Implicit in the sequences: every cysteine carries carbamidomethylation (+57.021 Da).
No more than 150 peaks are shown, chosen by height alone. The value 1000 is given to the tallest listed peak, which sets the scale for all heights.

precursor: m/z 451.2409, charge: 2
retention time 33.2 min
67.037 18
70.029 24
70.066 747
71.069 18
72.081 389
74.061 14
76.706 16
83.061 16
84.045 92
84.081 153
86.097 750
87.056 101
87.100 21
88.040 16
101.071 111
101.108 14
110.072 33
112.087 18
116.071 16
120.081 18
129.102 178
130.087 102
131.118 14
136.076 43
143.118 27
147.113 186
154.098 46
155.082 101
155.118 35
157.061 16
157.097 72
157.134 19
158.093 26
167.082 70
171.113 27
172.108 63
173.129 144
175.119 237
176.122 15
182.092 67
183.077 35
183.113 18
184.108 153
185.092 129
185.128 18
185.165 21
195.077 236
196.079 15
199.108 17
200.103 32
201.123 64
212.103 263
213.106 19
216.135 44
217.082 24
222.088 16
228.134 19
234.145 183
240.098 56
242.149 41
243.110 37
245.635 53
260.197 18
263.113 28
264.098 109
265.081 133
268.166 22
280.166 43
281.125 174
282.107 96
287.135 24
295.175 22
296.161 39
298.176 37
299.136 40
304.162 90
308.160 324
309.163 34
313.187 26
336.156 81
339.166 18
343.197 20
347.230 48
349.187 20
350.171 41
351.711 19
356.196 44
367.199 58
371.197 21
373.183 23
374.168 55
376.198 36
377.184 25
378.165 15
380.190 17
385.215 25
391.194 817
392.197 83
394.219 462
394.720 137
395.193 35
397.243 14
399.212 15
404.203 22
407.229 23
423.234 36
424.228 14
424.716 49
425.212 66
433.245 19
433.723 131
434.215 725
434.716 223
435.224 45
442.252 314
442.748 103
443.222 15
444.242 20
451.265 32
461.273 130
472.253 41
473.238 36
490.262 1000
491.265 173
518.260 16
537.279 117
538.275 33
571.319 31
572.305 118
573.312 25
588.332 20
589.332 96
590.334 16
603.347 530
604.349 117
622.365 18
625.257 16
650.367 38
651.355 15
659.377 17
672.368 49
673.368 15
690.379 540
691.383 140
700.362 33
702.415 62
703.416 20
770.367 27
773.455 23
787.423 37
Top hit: NPSIVSER
Match probability: 0.99
Other contenders: nothing close
Molecular formula: C37H64N12O14; Monoisotopic mass: 900.4665 Da; Matched intensity: 59%; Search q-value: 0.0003; From protein: Uncharacterized protein (PBR_1614, D8DVK8); Species: Segatella baroniae; Order not fixed by the main ion series: none
Peak labels: 70.066 Imm-P, 71.069 Imm-P iso1, 72.081 Imm-V, 84.045 Imm-E-H2O, 86.097 Imm-L/I, 87.056 a1, 87.100 Imm-L/I iso1, 112.087 Imm-R-NH3, 157.097 int PS-CO, 158.093 y1-NH3, 167.082 int PS-H2O, 173.129 int SI-CO, 175.119 y1, 176.122 y1 iso1, 183.113 int SI-H2O, 184.108 a2, 185.092 int PS, 195.077 b2-NH3, 196.079 b2-NH3 iso1, 201.123 int SI, 212.103 b2, 213.106 b2 iso1, 217.082 int SE, 245.635 y4^2, 280.166 int PSI-H2O, 281.125 b3-H2O, 282.107 b3-NH3, 287.135 y2-NH3, 298.176 int PSI, 299.136 b3, 304.162 y2, 373.183 y3-H2O, 374.168 y3-NH3, 385.215 y7-H2O^2, 391.194 y3, 392.197 y3 iso1, 394.219 y7^2, 394.720 y7^2 iso1, 395.193 b4-NH3, 397.243 int PSIV, 472.253 y4-H2O, 473.238 y4-NH3, 490.262 y4, 491.265 y4 iso1, 603.347 y5, 604.349 y5 iso1, 672.368 y6-H2O, 673.368 y6-H2O iso1, 690.379 y6, 691.383 y6 iso1

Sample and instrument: Sample species: Segatella baroniae B14. Experimental condition: strain: B14; material: cells; medium: M2-B. Enzyme: trypsin. MS instrument: Q Exactive HF | fragmentation: HCD.